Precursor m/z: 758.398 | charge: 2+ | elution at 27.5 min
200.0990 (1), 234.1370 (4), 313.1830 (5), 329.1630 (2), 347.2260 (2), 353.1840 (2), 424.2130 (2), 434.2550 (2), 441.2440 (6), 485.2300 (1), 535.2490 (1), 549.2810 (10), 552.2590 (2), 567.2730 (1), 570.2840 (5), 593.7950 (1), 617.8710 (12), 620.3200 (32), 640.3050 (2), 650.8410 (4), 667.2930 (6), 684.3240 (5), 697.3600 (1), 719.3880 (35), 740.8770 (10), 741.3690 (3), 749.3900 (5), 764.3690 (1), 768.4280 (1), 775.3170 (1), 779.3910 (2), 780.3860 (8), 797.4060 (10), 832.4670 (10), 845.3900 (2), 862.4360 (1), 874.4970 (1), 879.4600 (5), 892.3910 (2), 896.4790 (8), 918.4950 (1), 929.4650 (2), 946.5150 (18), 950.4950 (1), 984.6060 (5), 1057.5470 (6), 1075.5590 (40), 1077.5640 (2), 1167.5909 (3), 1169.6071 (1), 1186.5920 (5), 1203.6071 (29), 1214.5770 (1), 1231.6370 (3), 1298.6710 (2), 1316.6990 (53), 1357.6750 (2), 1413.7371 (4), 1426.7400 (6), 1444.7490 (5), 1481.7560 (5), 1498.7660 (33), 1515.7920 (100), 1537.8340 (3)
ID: AQLQENLVADSLSK (0.99)
Molecular formula: C64H110N18O24
Monoisotopic mass: 1514.7940 Da
Intensity explained: 78%
Protein match: Mitochondrial integral membrane protein (PDIGIT_LOCUS1789, A0A9W4U5G9)
Residues: 453-466
Taxon: Periconia digitata
Precursor neutral mass: 1514.781 Da
Identified fragments:
  200.0990 b2
  313.1830 b3
  347.2260 y3
  424.2130 b4-NH3
  434.2550 y4
  441.2440 b4
  485.2300 int. LQEN
  549.2810 y5
  570.2840 b5
  593.7950 y11-NH3 2+
  620.3200 y6
  667.2930 b6-NH3
  684.3240 b6
  719.3880 y7
  749.3900 p-H2O 2+
  779.3910 b7-H2O
  780.3860 b7-NH3
  797.4060 b7
  832.4670 y8
  879.4600 b8-NH3
  896.4790 b8
  946.5150 y9
  950.4950 b9-NH3
  1057.5470 y10-H2O
  1075.5590 y10
  1186.5920 y11-NH3
  1203.6071 y11
  1298.6710 y12-H2O
  1316.6990 y12
  1426.7400 y13-H2O
  1444.7490 y13
  1515.7920 p

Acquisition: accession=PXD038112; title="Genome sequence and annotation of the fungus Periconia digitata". Taxonomy: Periconia digitata. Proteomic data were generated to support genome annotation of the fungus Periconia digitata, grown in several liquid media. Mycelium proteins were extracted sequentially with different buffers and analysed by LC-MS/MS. Mycelium ground in liquid nitrogen, sequential Tris/NaCl/urea/guanidine extraction, reduction, alkylation, trypsin digestion, C18 cleanup; nanoUHPLC timsTOF Pro PASEF DDA, Aurora C18 column, 57 min gradient. Experimental condition: strain: Y3 (CNCM I-4278); material: mycelium. Peptides were produced with trypsin as the protease. Measured on timsTOF Pro.